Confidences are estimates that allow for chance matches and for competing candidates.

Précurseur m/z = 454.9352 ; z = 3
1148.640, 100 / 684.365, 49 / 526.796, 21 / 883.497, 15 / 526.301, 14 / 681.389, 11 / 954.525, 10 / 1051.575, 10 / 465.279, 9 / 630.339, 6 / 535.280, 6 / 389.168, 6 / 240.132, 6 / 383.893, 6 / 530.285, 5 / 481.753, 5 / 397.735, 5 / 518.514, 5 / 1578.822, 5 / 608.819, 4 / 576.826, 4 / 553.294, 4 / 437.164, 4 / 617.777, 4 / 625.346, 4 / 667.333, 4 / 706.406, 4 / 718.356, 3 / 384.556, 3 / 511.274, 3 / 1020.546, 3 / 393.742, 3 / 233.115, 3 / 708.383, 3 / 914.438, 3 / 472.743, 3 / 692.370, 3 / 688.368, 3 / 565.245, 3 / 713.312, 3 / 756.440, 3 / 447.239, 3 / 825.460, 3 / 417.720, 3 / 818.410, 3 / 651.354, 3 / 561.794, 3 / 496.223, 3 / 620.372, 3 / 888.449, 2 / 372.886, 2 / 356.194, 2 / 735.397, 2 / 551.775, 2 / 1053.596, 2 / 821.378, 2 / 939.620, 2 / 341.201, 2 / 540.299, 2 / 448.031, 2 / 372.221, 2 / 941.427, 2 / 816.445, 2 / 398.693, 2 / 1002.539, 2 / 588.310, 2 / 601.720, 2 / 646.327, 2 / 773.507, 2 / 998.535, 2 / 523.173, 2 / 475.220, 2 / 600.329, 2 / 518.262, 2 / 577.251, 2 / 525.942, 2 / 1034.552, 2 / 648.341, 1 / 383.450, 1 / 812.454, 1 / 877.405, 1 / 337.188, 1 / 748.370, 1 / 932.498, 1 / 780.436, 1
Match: ITPPAAKPGSPQAK 0.90
PTMs: none; Elemental formula: C61H103N17O18; Calculated monoisotopic mass: 1361.7667 Da; Mass error: +12.5 ppm; Matched intensity: 51%; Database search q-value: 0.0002; Species: Homo sapiens; Observed mass: 1361.784 Da
Peak annotations: y5 (530.285), y7 +PG (684.365), y8 +K (812.454), y9 +A (883.497), y10 +A (954.525), y11 +P (1051.575), y11 2+ (526.301), y12 +P (1148.640), y13 2+ +T (625.346), y7-NH3 (667.333), y8-H2O 2+ (397.735), y11-NH3 (1034.552), b13-NH3 2+ (600.329), internal PAA (240.132), internal PPAA (337.188), internal PPAAK (465.279)

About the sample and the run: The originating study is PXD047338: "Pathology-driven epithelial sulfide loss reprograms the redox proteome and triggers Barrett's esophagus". Sample from Homo sapiens. The sample: material: esophageal biopsy. The proteins were cleaved with trypsin. Note that the instrument was timsTOF Pro 2.